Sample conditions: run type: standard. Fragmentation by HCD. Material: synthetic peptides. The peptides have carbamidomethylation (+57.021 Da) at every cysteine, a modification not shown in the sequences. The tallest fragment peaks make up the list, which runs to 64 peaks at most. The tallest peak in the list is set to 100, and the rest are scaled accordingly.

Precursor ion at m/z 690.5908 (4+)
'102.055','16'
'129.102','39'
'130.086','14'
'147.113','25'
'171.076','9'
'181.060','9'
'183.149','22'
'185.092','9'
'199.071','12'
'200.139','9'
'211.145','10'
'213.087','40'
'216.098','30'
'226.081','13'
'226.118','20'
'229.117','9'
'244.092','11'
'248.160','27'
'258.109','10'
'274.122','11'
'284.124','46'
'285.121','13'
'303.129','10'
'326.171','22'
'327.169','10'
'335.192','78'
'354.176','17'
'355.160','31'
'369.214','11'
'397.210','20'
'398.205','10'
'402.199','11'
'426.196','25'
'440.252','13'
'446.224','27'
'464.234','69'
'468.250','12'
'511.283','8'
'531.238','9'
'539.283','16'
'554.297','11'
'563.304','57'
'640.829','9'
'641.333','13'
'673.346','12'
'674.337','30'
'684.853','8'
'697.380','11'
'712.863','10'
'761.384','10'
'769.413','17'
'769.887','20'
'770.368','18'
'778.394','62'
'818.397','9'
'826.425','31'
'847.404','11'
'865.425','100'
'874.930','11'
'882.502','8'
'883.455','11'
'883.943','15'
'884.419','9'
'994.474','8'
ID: LPDAAAKSKPQQSASGNNESSQVESTK (prob. 99%)
Modifications: none
Calculated monoisotopic mass: 2758.3369 Da
Cleavages seen: 17 of 26
Order not fixed by the main ion series: L1-P2, K7-K9, P10-A14, S15-G16, S21-Q22
Peak labels:
y1 147.11
y2 248.16
y3 335.19
y4 464.23
y5 563.30
y7 778.39
y8 865.43
y9 994.47
b2 211.15
b3 326.17
b4 397.21
b5 468.25
b6 539.28
b9 882.50
b14²⁺ 697.38
b16²⁺ 769.41
b17²⁺ 826.43
b18²⁺ 883.46
y1-H2O 129.10
y1-NH3 130.09
y4-H2O 446.22
y6-H2O 673.35
y6-NH3 674.34
y8-H2O 847.40
b18-NH3²⁺ 874.93
a2 183.15
a4 369.21
a5 440.25
PD-CO internal 185.09
AK internal 200.14
PD internal 213.09
QS internal 216.10
NE-H2O internal 226.08
PQ internal 226.12
VE internal 229.12
NE internal 244.09
DAA internal 258.11
PDA internal 284.12
SSQ-H2O internal 285.12
SSQ internal 303.13
PQQ internal 354.18
PDAA internal 355.16
SSQV internal 402.20
PDAAA internal 426.20
PDAAAK internal 554.30
E immonium 102.06